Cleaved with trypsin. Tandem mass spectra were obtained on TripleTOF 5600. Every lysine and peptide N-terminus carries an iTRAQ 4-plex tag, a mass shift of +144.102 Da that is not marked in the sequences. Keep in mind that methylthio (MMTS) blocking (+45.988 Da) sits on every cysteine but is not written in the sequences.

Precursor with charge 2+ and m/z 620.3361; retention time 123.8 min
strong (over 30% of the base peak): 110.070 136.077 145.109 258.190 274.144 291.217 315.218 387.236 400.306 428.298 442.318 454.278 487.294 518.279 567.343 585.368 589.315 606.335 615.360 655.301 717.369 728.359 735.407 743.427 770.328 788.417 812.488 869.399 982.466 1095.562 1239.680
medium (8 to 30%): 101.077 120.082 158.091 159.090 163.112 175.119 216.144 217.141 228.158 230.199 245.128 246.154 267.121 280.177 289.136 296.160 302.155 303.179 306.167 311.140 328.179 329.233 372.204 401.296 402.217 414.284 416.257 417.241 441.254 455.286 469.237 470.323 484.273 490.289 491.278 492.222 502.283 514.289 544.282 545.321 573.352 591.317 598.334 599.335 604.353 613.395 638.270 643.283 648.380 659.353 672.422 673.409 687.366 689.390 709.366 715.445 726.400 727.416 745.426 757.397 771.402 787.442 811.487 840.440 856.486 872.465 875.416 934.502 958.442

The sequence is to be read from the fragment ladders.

A neutral mass of 1238.658 Da follows from the precursor at m/z 620.3361 with charge 2+.

y ladder, starting at 19.018 for water plus a proton, read from the C-terminus:
y1 175.119: +156.101 = R
y 655.301: +480.182 = an unread stretch
y 770.328: +115.027 = D
y 869.399: +99.071 = V
y 982.466: +113.067 = L/I
From the last y ion to the whole peptide (MH+): 257.20 = L/I with the terminal +144.10

b series from the N-terminal end, starting value H+ (1.007):
b1 258.190: +257.183 = L/I with the terminal +144.10
b 585.368: +327.178 = an unread stretch
b 934.502: +349.134 = maybe W + Y; order not shown
Last b ion to whole peptide (MH+, less water): 287.15 = maybe M + R; order not shown

Between the cleavages of b 934.502 and y 175.119, by the precursor mass: 131.05 = M

So far the sequence reads LLVD<349.134>MR, with masses in place of the unread parts. I and L are not distinguished.

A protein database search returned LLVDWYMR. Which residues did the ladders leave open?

The gap of 349.134 is WY, calculated 349.143.
Its calculated mass is 1238.660 Da, and the precursor gives 1238.658.

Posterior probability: 99%
Peak labels: Y immonium = 136.077, tag ion = 145.109, y1-NH3 = 158.091, W immonium = 159.090, y1 = 175.119, a1 = 230.199, b1 = 258.190, y2-NH3 = 289.136, b4 = 585.368, y4-NH3 = 638.270, y4 = 655.301, y5 = 770.328, y6 = 869.399, b6 = 934.502, y7 = 982.466